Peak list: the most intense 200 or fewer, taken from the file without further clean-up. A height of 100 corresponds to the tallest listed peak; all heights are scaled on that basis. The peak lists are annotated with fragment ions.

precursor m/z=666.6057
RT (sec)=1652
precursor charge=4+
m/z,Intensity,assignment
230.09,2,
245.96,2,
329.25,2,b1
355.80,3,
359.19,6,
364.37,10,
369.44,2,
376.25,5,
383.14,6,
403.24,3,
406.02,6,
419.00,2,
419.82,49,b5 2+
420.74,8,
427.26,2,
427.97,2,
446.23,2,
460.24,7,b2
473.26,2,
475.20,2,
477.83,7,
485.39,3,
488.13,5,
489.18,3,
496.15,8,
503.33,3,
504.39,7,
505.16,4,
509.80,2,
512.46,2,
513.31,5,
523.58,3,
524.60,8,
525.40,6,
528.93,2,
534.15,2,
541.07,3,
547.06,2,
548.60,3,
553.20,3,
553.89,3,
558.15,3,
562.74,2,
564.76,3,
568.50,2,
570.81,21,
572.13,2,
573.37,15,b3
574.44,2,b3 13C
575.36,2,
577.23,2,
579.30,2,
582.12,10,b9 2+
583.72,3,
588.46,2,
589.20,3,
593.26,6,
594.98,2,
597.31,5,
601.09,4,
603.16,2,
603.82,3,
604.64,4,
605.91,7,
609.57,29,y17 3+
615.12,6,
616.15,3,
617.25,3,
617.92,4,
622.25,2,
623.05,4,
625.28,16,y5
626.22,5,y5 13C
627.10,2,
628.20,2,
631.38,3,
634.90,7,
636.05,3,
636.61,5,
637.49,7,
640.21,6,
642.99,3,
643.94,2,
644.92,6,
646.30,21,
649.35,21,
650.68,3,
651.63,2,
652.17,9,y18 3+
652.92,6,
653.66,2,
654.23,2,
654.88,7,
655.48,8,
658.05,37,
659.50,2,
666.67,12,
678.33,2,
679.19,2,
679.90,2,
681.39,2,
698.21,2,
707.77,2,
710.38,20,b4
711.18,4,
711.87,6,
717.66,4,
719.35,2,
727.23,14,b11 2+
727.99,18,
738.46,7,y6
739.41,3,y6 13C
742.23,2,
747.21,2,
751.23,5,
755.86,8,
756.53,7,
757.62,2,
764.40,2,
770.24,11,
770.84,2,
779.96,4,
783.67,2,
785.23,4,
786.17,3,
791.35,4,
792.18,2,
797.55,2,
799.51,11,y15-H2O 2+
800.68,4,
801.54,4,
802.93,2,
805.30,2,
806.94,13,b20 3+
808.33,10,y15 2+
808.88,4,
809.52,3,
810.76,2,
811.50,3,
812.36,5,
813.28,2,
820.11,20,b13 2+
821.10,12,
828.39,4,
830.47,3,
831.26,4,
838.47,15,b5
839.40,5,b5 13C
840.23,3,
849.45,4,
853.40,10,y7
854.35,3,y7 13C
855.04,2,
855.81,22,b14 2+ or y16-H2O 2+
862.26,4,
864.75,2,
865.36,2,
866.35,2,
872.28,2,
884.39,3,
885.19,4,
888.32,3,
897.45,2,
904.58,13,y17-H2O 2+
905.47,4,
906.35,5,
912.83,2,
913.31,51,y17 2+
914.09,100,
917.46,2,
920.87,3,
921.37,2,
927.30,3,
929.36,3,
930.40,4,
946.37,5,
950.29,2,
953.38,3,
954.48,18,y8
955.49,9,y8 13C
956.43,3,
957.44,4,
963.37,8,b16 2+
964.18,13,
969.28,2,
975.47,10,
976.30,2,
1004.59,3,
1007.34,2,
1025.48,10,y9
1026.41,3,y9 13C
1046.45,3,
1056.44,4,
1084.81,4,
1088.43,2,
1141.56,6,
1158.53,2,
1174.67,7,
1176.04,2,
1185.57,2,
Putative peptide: (+229.16)-VMIHQPLGGYQGQATDIEIHAR
Confidence in the match: firm
Not ruled out: none found
Modifications: a TMT 6/10/11-plex tag on the N-terminus; Chemical formula: C114[13C]4H188N33[15N]O34S; Precursor error: +3.2 ppm; Intensity explained: 33%; Cleavages seen: 14 of 21; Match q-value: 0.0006; Protein match: ATP-dependent Clp protease proteolytic subunit (clpP, P0A6G9); Location: 133-154; Taxon: Escherichia coli

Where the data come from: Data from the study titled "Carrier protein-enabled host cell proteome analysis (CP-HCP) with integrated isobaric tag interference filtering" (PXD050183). Organism of origin: Escherichia coli. Enzyme: trypsin. Spectra from Orbitrap Fusion, fragmentation method CID. Low-resolution MS/MS; allow 0.5 m/z on fragment masses.